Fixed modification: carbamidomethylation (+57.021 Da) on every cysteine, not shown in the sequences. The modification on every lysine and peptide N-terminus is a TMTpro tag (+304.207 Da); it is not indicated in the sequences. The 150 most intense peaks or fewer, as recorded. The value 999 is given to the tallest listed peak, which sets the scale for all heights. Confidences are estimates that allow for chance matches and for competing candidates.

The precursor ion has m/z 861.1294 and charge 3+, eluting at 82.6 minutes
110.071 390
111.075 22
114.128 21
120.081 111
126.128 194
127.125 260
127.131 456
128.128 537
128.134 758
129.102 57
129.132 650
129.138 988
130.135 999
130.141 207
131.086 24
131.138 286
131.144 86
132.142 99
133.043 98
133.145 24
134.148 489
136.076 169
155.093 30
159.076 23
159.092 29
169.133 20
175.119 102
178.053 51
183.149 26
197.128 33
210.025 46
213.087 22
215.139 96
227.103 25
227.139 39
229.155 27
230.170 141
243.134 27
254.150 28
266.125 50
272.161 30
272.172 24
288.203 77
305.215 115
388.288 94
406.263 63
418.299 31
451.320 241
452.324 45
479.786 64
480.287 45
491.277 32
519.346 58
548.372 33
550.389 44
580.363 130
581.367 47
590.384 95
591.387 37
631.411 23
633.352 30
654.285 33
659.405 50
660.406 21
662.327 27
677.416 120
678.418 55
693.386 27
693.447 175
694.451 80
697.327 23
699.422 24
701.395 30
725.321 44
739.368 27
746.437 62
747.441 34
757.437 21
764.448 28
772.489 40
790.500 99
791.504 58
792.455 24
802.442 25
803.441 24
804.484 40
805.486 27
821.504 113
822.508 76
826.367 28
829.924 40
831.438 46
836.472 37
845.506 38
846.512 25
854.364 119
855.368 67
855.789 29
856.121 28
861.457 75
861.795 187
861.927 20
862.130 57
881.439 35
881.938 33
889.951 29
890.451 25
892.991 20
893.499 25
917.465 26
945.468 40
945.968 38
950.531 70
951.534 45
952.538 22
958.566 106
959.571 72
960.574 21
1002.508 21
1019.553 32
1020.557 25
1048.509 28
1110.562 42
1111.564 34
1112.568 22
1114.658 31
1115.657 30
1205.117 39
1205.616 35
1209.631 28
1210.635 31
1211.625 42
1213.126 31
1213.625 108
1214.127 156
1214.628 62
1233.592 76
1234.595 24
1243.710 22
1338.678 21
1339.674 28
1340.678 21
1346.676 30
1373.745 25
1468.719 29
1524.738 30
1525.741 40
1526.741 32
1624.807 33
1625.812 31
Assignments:
  451.320 y1 +K
  580.363 y2 +E
  693.447 y3 +L
  821.504 y4 +Q
  958.566 y5 +H
  479.786 y5++
  1114.658 y7 +GV
  406.263 b1 +T
  519.346 b2 +L
  590.384 b3 +A
  677.416 b4 +S
  790.500 b5 +I
  950.531 b6 +C
  1110.562 b7 +C
  1209.631 b8 +V
  1338.678 b9 +E
  1524.738 b11 +EG
  804.484 y4-NH3
  659.405 b4-H2O
  772.489 b5-H2O
  254.150 internal LAS-H2O
  272.161 internal LAS
  110.071 Imm-H
  133.043 Imm-C(cam)
  305.215 cleaved tag
  126.128 reporter
  127.125 reporter
  127.131 reporter
  128.128 reporter
  128.134 reporter
  129.132 reporter
  129.138 reporter
  130.135 reporter
  130.141 reporter
  131.138 reporter
  131.144 reporter
  132.142 reporter
  133.145 reporter
  134.148 reporter
  111.075 Imm-H isotope
  452.324 y1 isotope
  480.287 y5++ isotope
  581.367 y2 isotope
  591.387 b3 isotope
  660.406 b4-H2O isotope
  678.418 b4 isotope
  694.451 y3 isotope
  791.504 b5 isotope
  805.486 y4-NH3 isotope
  822.508 y4 isotope
  951.534 b6 isotope
  952.538 b6 2nd isotope
  959.571 y5 isotope
  960.574 y5 2nd isotope
  1111.564 b7 isotope
  1112.568 b7 2nd isotope
  1115.657 y7 isotope
  1210.635 b8 isotope
  1339.674 b9 isotope
  1340.678 b9 2nd isotope
  1525.741 b11 isotope
  1526.741 b11 2nd isotope
Assignment: TLASICCVEEGVHQLEK (99%)
Chemical formula: C98[13C]14H187N25[15N]4O35S2
Theoretical neutral mass: 2580.3537 Da
Mass error: +4.9 ppm
Intensity explained: 70%
Cleavages seen: 16 of 16

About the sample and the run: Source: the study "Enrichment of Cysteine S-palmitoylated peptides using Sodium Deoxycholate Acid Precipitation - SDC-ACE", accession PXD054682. The study covers Acyrthosiphon pisum and Mus musculus. Experimental condition: material: tissue membrane protein fraction (pooled TMT mix of six tissues); tmt channels: kidney, heart, brain, liver, brown adipose tissue, white adipose tissue (2 replicates each), tissue mixture; extract: SDC-ACE enriched de-palmitoylated peptides; method: TMTpro labelling, high pH RP fractionation, Orbitrap Exploris 480, HCD; fraction: high pH fraction 05. Proteolysis was carried out with trypsin. Fragmentation used: HCD.